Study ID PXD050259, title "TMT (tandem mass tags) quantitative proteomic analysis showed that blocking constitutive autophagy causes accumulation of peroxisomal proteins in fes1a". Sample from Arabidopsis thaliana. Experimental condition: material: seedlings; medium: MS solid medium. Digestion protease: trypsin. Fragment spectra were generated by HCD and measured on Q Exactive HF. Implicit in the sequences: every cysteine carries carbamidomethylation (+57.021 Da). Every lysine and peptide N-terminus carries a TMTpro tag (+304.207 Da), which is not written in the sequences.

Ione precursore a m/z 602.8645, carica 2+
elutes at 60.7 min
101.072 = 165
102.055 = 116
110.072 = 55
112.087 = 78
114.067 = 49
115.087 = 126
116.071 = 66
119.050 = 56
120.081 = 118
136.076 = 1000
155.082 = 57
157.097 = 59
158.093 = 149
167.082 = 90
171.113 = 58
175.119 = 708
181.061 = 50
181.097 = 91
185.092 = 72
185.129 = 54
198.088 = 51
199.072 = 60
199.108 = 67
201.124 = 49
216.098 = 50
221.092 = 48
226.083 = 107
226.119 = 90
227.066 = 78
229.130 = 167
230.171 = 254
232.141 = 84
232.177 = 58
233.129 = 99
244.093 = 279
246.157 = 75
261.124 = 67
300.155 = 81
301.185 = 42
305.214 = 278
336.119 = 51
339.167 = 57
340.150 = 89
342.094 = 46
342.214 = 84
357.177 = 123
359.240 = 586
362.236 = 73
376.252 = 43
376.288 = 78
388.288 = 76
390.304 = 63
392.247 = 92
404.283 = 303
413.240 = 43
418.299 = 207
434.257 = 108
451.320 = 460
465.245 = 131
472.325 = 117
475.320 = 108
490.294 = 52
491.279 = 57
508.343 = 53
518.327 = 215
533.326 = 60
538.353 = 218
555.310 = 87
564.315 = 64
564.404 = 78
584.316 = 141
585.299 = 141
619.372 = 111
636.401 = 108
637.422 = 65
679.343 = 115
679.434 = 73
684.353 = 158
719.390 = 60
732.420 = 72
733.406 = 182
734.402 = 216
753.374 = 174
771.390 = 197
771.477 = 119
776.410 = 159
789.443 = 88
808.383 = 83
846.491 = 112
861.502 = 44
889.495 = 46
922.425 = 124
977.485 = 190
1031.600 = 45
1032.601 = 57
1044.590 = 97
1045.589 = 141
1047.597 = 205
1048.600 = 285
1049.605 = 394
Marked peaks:
- immonium E, 102.055
- immonium R-NH3, 112.087
- y(1)-NH3, 158.093
- y(1), 175.119
- y(2)-NH3, 229.130
- y(2), 246.157
- y(5)²⁺, 301.185
- whole tag, 305.214
- y(3)-NH3, 342.214
- y(3), 359.240
- b(1), 434.257
- y(4), 472.325
- b(4), 733.406
- y(7), 771.477
- b(5), 846.491
What it could be:
  EIGELIAR: 98%
Mods: only the fixed ones
Molecular formula: C47[13C]7H94N12[15N]2O16
Monoisotopic mass: 1203.7148 Da
Order not shown by the fragments: I2-G3